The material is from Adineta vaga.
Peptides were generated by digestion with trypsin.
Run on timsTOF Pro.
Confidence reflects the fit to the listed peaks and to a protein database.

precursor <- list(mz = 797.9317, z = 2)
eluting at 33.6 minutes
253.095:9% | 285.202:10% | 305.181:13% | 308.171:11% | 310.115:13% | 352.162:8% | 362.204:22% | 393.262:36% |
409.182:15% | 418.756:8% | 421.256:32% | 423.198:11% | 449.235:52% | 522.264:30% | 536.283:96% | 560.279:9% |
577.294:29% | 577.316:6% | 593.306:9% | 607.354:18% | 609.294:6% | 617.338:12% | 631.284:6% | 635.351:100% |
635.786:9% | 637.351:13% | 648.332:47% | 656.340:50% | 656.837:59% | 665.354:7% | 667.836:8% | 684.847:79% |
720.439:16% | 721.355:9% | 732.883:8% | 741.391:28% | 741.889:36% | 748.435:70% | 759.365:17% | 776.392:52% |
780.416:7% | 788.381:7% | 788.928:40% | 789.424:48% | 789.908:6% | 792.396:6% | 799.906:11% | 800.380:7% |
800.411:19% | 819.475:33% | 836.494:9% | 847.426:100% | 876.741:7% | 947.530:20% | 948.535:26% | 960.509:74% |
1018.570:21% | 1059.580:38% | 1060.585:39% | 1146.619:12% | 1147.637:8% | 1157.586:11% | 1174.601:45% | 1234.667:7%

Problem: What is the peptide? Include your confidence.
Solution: ILGHDVIAQAQSGTGK (near certain)

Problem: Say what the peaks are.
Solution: 253.10 [internal HD] | 305.18 [y3] | 308.17 [internal LGH] | 310.12 [internal GHD] | 352.16 [internal HDV] | 362.20 [y4] | 393.26 [a4] | 409.18 [internal GHDV] | 421.26 [b4] | 423.20 [internal LGHD] | 449.24 [y5] | 536.28 [b5] | 577.29 [y6] | 607.35 [a6] | 617.34 [b12++] | 635.35 [b6] | 648.33 [y7] | 656.34 [y13++] | 656.84 [y13++ M+1] | 684.85 [y14++] | 720.44 [a7] | 732.88 [y15-NH3++] | 741.39 [y15++] | 741.89 [y15++ M+1] | 748.44 [b7] | 759.37 [y8-NH3] | 776.39 [y8] | 788.93 [prec-H2O++] | 789.42 [prec-NH3++] | 819.48 [b8] | 847.43 [y9] | 947.53 [b9] | 960.51 [y10] | 1018.57 [b10] | 1059.58 [y11] | 1060.59 [y11 M+1] | 1146.62 [b11] | 1157.59 [y12-NH3] | 1174.60 [y12]

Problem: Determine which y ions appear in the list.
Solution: y3, y4, y5, y6, y7, y8, y9, y10, y11, y12, y13, y14 and y15.

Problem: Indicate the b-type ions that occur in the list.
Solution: b4, b5, b6, b7, b8, b9, b10, b11 and b12.

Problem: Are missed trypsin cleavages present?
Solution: Zero.

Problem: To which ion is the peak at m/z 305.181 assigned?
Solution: The signal at m/z 305.181 corresponds to y3, namely the last 3 residues (TGK), charge 1+.